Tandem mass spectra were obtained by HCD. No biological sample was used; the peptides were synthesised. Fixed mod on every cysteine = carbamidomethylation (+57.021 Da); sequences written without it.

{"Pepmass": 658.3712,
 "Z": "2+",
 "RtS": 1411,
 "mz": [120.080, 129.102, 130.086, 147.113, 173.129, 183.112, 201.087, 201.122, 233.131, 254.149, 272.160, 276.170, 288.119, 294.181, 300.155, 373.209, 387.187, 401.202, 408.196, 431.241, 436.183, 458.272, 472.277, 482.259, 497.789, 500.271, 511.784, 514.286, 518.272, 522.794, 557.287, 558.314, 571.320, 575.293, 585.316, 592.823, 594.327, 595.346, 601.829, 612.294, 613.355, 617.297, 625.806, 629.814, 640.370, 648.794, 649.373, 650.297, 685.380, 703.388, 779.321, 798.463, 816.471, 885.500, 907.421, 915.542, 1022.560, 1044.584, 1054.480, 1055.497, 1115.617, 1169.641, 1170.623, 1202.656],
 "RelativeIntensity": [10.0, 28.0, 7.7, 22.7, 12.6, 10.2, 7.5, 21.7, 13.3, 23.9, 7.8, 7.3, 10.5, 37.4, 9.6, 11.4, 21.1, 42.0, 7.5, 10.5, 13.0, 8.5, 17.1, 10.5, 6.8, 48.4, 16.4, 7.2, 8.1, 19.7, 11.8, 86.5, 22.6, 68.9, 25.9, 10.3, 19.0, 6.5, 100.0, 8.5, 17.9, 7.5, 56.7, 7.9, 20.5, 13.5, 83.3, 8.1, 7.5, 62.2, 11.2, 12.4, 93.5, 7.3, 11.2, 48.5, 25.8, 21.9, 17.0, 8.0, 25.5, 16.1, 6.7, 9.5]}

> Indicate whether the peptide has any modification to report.
No modification to report.

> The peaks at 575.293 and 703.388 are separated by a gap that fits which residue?
The difference is 128.095, which corresponds to lysine (K), residue mass 128.095.

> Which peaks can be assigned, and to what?
y11++ 601.829
y7 816.471
y10++ 558.314
precursor-H2O++ 649.373
y5 575.293
y6 703.388
y8 915.542
b5 500.271
b4 401.202
y2 294.181
y1-H2O 129.102
b11++ 585.316
b10 1022.560
y10 1115.617
b3-H2O 254.149
y1 147.113
y9 1044.584
b2 201.122
internal SAEV 387.187
y9++ 522.794
b6 613.355
a5 472.277
b10++ 511.784
b11 1169.641
a2 173.129
b8 798.463
y5-H2O 557.287
a4 373.209
y3 431.241
b5-H2O 482.259
internal SAE 288.119
y11-H2O++ 592.823
b2-H2O 183.112
imm F 120.080
internal AEV 300.155
y11 1202.656
y8++ 458.272
y4 518.272
b3 272.160
y1-NH3 130.086
y6-H2O 685.380
internal AE 201.087
y2-H2O 276.170
b9 885.500
y9-NH3++ 514.286
b6-H2O 595.346

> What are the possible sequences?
{"LSAEVIKGSHFK": "99%"}